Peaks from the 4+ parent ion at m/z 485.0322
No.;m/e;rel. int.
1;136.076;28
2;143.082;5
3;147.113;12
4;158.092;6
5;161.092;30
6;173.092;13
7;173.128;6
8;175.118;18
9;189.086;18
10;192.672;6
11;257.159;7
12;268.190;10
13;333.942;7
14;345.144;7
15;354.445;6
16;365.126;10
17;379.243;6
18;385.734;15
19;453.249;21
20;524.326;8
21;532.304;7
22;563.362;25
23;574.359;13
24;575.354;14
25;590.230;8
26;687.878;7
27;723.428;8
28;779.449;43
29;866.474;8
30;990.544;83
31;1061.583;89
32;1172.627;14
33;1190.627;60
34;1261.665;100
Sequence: KHALLLAEAGYTQPIRR
Confidence: 0.90
PTMs: none; Formula: C87H145N27O23; Monoisotopic mass: 1936.1007 Da; Backbone bonds with an ion: 7 of 16; Taxon: Flavobacterium johnsoniae; Precursor neutral mass: 1936.100 Da; Order not shown by the fragments: K1-L5, G10-Y11, T12-R16
Fragment ions:
y11 1261.665
y9 1061.583
y8 990.544
y10 1190.627
immonium Y 136.076
b5 563.362
y1 175.118
y6++ 385.734
y4-NH3 524.326
y12++ 687.878
y1-NH3 158.092

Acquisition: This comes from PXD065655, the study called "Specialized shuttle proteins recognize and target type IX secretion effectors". Taxonomy: Flavobacterium johnsoniae. Conditions of this sample: strain: CJ1827 (streptomycin-resistant derivative of ATCC 17061); material: cell lysate; medium: Casitone Yeast Extract (CYE); extract: anti-GFP co-immunoprecipitation after DSSO cross-linking. Enzyme: trypsin. Mass spectrometer: Q Exactive Plus. The peak lists were processed by MaxQuant, which moves fragments of known charge to their 1+ m/z.